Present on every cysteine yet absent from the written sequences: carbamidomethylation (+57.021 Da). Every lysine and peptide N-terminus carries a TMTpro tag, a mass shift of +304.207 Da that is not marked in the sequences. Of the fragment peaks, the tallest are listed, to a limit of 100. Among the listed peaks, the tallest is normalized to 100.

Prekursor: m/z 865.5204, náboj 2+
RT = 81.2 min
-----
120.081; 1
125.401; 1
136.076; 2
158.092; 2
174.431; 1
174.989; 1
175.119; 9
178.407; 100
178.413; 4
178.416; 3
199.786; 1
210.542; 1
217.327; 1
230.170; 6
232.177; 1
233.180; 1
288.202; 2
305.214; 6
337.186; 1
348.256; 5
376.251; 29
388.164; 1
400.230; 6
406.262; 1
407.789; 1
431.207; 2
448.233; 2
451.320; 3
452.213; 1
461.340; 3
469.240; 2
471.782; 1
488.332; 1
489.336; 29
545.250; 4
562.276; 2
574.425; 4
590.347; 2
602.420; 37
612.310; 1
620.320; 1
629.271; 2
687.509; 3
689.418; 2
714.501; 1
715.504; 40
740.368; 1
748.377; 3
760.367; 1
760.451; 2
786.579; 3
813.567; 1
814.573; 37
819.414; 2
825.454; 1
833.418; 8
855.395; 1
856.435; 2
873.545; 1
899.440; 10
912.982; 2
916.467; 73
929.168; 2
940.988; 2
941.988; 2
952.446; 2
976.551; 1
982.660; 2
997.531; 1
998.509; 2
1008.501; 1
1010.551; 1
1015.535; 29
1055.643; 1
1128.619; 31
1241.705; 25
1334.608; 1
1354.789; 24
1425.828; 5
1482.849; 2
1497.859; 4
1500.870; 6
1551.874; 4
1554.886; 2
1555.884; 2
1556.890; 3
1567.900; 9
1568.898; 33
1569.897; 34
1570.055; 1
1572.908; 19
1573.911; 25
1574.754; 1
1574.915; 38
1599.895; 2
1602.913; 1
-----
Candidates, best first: {"ALLLVPASVNCLR": "99%"}
Elemental formula: C71[13C]7H137N19[15N]2O20S; Calculated mass: 1729.0245 Da; Mass error: +1.0 ppm; Cleavages seen: 11 of 12; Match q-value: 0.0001; Protein match: Nucleoporin NUP188 (NUP188, Q5SRE5); Protein positions: 1142-1154; Taxon: Homo sapiens; Neutral mass: 1729.026 Da
Identified fragments: 916.467 (y8) | 715.504 (b4) | 814.573 (b5) | 602.420 (b3) | 1128.619 (y10) | 489.336 (b2) | 376.251 (b1) | 1015.535 (y9) | 1241.705 (y11) | 1354.789 (y12) | 899.440 (y8-NH3) | 175.119 (y1) | 305.214 (cleaved tag) | 348.256 (a1) | 545.250 (y4-NH3) | 574.425 (a3) | 687.509 (a4) | 461.340 (a2) | 786.579 (a5) | 748.377 (y6) | 469.240 (internal-PASVN) | 819.414 (y7) | 629.271 (internal-PASVNC) | 158.092 (y1-NH3) | 431.207 (y3-NH3) | 562.276 (y4) | 448.233 (y3) | 982.660 (b7) | 998.509 (y9-NH3) | 288.202 (y2) | 388.164 (internal-NCL) | 997.531 (y9-H2O)

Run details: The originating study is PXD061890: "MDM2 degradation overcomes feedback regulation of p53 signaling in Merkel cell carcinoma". In terms of species, the sample is from Homo sapiens. The peptides result from digestion with trypsin. Setup: Orbitrap Fusion Lumos, HCD.